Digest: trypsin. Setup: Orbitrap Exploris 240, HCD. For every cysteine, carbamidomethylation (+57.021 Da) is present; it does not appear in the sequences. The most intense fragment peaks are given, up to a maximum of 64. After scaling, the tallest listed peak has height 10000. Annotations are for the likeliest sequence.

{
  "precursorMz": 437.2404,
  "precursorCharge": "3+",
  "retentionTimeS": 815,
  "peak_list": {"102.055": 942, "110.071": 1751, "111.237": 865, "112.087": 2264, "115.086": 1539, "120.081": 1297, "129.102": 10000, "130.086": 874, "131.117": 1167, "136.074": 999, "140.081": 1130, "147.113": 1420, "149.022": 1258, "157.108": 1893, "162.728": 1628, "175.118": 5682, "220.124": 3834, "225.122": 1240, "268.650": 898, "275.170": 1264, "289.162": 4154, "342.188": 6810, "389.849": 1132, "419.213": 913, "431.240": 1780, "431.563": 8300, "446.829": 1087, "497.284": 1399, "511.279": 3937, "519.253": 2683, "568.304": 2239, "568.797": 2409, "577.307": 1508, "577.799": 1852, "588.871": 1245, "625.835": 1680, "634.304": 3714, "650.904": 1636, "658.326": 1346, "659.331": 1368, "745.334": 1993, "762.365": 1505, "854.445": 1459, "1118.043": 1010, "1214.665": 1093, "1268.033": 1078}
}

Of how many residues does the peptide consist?
Residues: 11.

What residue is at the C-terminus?
Arginine, i.e. R.

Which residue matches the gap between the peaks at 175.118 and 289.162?
Spacing 114.044 -> asparagine (N), residue mass 114.043.

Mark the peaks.
102.055 (immonium E); 112.087 (immonium R-NH3); 157.108 (y1-H2O); 175.118 (y1); 220.124 (b4 2+); 268.650 (b5 2+); 289.162 (y2); 342.188 (b3); 431.240 (precursor-H2O 3+); 431.563 (precursor-NH3 3+); 511.279 (b9 2+); 519.253 (y4); 568.304 (b10 2+); 568.797 (y10-NH3 2+); 577.307 (y10 2+); 658.326 (y5-NH3); 854.445 (y7-NH3)

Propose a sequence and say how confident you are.
RNAPPVRTENR
Estimated confidence: very high

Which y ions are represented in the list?
y1, y2, y4 and y10.

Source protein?
Serine/arginine-rich splicing factor 5 (SRSF5, Q13243), residues 99 to 109.